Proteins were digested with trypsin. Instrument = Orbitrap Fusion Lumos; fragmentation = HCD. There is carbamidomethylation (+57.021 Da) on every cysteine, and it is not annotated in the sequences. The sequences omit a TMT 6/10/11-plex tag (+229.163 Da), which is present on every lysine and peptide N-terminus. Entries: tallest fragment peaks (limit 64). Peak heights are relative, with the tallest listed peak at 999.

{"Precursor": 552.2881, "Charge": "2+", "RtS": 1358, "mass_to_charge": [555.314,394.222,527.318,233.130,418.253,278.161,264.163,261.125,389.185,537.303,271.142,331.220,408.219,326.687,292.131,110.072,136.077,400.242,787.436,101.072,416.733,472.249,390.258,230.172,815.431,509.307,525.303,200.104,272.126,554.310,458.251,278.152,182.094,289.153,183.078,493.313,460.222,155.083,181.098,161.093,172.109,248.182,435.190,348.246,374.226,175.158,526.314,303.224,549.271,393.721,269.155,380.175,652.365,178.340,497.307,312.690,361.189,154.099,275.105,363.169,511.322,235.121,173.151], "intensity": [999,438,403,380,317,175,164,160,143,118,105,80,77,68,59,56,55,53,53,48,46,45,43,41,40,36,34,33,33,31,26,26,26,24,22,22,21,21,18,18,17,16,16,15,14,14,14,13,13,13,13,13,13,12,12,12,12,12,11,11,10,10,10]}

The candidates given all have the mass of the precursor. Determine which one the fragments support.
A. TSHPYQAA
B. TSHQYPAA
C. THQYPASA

The answer is A, TSHPYQAA. b and y ions that find a matching peak: 11 for A, 6 for B and 1 for C.

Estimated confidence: secure
Ion assignments: immonium Q (101.072), immonium H (110.072), immonium Y (136.077), y2 (161.093), QA-CO internal (172.109), QA internal (200.104), whole tag (230.172), PY-CO internal (233.130), HP internal (235.121), PY internal (261.125), y3-H2O (271.142), y3-NH3 (272.126), y3 (289.153), YQ internal (292.131), a1 (303.224), b4^2+ (326.687), b1 (331.220), YQA internal (363.169), PYQ internal (389.185), a2 (390.258), b2-H2O (400.242), b5^2+ (408.219), b2 (418.253), y4-NH3 (435.190), PYQA internal (460.222), b6^2+ (472.249), a3 (527.318), b3-H2O (537.303), y5 (549.271), b3 (555.314), b4 (652.365), a5 (787.436), b5 (815.431)